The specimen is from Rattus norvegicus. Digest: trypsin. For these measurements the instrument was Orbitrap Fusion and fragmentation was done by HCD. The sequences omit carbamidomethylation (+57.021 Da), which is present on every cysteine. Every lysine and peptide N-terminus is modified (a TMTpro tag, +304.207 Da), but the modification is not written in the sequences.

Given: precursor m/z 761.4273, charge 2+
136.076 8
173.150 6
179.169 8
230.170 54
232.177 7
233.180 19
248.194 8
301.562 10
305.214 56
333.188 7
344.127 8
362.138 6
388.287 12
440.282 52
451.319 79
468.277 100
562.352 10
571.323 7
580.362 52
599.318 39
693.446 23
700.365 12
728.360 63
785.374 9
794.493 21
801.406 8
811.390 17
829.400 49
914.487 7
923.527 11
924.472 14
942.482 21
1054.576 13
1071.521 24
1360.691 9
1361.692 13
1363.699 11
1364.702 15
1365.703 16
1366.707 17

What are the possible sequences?
YMETIEK (prob. 99%)

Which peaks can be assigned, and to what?
136.076 = Imm-Y; 305.214 = whole tag; 344.127 = int. MET-18; 362.138 = int. MET; 440.282 = a1; 451.319 = y1; 468.277 = b1; 562.352 = y2-18; 571.323 = a2; 580.362 = y2; 599.318 = b2; 693.446 = y3; 700.365 = a3; 728.360 = b3; 794.493 = y4; 811.390 = b4-18; 829.400 = b4; 924.472 = b5-18; 1054.576 = y6